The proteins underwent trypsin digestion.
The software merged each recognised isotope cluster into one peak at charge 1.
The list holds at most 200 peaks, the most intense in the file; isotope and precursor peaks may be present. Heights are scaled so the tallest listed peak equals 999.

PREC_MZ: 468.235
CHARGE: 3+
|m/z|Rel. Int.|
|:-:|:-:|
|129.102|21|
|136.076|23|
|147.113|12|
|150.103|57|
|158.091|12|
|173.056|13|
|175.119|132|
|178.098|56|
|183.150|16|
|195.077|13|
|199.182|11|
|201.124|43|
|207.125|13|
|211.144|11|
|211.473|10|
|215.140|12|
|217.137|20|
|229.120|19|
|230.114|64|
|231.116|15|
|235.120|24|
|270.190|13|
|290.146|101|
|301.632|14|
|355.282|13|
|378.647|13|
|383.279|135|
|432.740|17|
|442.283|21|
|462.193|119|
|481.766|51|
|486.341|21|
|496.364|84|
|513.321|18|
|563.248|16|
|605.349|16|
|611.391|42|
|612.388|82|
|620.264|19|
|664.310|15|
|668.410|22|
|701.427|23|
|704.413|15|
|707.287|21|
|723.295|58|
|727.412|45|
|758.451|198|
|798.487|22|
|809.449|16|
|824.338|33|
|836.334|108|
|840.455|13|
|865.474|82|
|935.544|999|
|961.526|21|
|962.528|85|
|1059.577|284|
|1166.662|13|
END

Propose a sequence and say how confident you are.
* RLLIDGDGTGDDR (prob. 99%)

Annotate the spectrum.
[(158.091, "y1-17"), (175.119, "y1"), (270.190, "b2"), (290.146, "y2"), (301.632, "y6-18^2+"), (355.282, "a3"), (383.279, "b3"), (462.193, "y4"), (496.364, "b4"), (563.248, "y5"), (611.391, "b5"), (620.264, "y6"), (668.410, "b6"), (840.455, "b8")]

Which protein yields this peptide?
SFRICE_012792 (LOC118276220, A0A2H1VT37, Spodoptera frugiperda), residues 10 to 22 (other genes whose proteins hold it: 1).

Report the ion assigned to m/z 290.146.
You are looking at y2 at m/z 290.146, which corresponds to the last 2 residues (DR), charge 1+.